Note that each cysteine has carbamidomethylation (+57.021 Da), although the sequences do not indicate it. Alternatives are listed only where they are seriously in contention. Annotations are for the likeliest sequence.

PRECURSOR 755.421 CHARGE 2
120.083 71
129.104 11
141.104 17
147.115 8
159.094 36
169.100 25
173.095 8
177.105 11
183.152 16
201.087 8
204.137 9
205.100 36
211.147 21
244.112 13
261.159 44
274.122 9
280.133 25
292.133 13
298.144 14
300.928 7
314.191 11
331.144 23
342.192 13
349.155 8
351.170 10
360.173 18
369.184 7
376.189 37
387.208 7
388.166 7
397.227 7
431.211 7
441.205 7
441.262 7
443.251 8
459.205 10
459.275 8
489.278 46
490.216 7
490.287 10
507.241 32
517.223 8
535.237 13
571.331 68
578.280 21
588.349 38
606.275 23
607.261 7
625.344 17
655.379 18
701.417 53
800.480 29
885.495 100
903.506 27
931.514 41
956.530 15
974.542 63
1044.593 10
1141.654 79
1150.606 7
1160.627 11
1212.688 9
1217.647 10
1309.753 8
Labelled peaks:
  459.275 y4
  701.417 y6
  800.480 y7
  931.514 y8
  1044.593 y9
  1141.654 y10
  571.331 y10(2+)
  1212.688 y11
  1309.753 y12
  655.379 y12(2+)
  201.087 b2
  298.144 b3
  369.184 b4
  441.262 y4-H2O
  280.133 b3-H2O
  351.170 b4-H2O
  173.095 a2
  342.192 internal PLM
Plausible peptides:
1. EAPAPLMVLENGIR [0.90]
Elemental formula: C66H112N18O20S; Theoretical neutral mass: 1508.8021 Da; Species: Carnobacterium divergens; Residues whose order the peaks leave open: E1-A2, L9-E10, N11-R14

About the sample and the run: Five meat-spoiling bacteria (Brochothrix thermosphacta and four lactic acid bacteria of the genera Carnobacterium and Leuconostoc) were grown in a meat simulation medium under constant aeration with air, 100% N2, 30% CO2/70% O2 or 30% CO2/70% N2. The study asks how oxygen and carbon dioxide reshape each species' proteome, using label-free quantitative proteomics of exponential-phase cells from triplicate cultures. Digest: trypsin. Which instrument and fragmentation? Q Exactive HF-X and HCD.